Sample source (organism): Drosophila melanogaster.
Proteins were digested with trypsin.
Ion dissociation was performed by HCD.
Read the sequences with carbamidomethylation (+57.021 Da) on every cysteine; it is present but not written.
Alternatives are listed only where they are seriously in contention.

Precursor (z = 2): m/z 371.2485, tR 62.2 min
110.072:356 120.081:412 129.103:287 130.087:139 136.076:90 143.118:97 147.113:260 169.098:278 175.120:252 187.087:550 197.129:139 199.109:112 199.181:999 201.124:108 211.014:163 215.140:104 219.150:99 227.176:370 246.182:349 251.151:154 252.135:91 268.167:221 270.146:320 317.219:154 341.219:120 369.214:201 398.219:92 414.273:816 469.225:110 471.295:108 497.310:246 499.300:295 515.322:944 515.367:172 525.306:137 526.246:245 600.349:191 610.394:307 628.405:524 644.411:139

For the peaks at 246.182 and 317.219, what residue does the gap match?
Measured gap 71.037 versus residue mass 71.037: a match to alanine (A).

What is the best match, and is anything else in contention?
  ILTPAVK, probability 0.99

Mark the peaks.
* 199.181 = a2
* 515.322 = y5
* 414.273 = y4
* 628.405 = y6
* 227.176 = b2
* 246.182 = y2
* 270.146 = int(TPA)
* 610.394 = y6-H2O
* 129.103 = y1-H2O
* 169.098 = int(PA)
* 147.113 = y1
* 497.310 = y5-H2O
* 268.167 = int(PAV)
* 369.214 = int(TPAV)
* 317.219 = y3
* 130.087 = y1-NH3
* 197.129 = int(LT-H2O)
* 199.109 = int(TP)
* 215.140 = int(LT)
* 252.135 = int(TPA-H2O)

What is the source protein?
Phosphoenolpyruvate carboxykinase [GTP] (Pepck2, Q7JXB5), residues 38 to 44.

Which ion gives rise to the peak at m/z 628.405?
m/z 628.405 corresponds to y6, i.e. the last 6 residues (LTPAVK), charge 1+.